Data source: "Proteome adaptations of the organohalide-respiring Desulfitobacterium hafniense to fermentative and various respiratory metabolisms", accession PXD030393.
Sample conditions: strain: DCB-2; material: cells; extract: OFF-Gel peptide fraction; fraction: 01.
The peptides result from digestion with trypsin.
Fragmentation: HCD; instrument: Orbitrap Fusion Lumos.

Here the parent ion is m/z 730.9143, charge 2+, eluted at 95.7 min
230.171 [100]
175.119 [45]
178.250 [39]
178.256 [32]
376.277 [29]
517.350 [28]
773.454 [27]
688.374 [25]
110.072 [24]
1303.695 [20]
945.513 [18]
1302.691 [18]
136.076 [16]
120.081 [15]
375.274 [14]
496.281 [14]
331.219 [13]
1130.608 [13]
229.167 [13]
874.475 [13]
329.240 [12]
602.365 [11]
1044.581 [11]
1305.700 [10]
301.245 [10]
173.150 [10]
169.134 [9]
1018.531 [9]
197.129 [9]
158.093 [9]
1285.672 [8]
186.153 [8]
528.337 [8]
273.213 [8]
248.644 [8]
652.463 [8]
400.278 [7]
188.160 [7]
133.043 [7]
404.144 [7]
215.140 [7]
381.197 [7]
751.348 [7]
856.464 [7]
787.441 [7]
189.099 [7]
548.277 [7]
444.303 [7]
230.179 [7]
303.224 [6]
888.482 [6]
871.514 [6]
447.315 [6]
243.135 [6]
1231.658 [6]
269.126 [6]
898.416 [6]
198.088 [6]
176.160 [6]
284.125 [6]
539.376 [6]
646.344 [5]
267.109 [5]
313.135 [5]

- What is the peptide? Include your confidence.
  [TMT6plex]-TLEDVSAVLER
Probability correct: 99%
Close rivals: none in contention

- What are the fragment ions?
  158.093 -> y1-NH3, 175.119 -> y1, 230.171 -> cleaved tag, 303.224 -> a1, 331.219 -> b1, 444.303 -> b2, 688.374 -> b4, 773.454 -> y7, 787.441 -> b5, 856.464 -> b6-H2O, 874.475 -> b6, 888.482 -> y8, 945.513 -> b7, 1044.581 -> b8, 1130.608 -> y10

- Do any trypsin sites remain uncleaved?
  No.

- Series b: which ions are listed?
  b1, b2, b4, b5, b6, b7 and b8.